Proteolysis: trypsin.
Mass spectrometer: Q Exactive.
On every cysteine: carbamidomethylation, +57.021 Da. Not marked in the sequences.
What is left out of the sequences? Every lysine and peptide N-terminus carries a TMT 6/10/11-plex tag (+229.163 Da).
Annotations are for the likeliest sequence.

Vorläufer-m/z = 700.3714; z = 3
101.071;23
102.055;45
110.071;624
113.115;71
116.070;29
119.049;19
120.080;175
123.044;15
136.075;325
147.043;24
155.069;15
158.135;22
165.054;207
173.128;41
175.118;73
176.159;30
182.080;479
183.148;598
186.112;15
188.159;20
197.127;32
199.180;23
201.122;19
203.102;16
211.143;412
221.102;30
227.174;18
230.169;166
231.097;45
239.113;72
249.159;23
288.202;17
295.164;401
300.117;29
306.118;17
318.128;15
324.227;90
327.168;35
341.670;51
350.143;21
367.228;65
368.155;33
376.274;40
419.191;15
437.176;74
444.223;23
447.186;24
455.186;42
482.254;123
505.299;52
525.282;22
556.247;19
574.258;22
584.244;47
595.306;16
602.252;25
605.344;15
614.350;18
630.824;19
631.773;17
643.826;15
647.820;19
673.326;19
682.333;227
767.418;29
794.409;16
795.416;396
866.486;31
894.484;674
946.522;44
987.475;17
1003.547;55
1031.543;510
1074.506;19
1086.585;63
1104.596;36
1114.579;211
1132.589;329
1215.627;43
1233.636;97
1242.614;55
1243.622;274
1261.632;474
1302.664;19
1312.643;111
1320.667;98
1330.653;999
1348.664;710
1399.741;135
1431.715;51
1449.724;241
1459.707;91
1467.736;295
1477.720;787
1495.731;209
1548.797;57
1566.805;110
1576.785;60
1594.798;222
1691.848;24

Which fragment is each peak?
182.08 = y1 +Y, 295.16 = y2 +L, 505.30 = y4 +PI, 367.23 = b1 +H, 482.25 = b2 +D, 682.33 = b4 +AE, 341.67 = b4++, 795.42 = b5 +I, 894.48 = b6 +V, 1031.54 = b7 +H, 1132.59 = b8 +T, 1261.63 = b9 +E, 1348.66 = b10 +S, 1495.73 = b11 +F, 1594.80 = b12 +V, 1691.85 = b13 +P, 1114.58 = b8-H2O, 1243.62 = b9-H2O, 1330.65 = b10-H2O, 1477.72 = b11-H2O, 1576.79 = b12-H2O, 767.42 = a5, 866.49 = a6, 1003.55 = a7, 1104.60 = a8, 1233.64 = a9, 1320.67 = a10, 1467.74 = a11, 1566.81 = a12, 183.15 = int. PI-CO, 197.13 = int. VP, 199.18 = int. IL-CO, 203.10 = int. TE-CO, 211.14 = int. PI, 221.10 = int. HT-H2O, 227.17 = int. IL, 231.10 = int. TE, 239.11 = int. HT, 300.12 = int. TES-H2O, 318.13 = int. TES, 324.23 = int. PIL, 350.14 = int. HTE-H2O, 368.16 = int. HTE, 455.19 = int. HTES, 102.06 = immonium E, 110.07 = immonium H, 120.08 = immonium F, 136.08 = immonium Y, 230.17 = cleaved tag

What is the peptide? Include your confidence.
HDAEIVHTESFVPILY (near certain, 99%)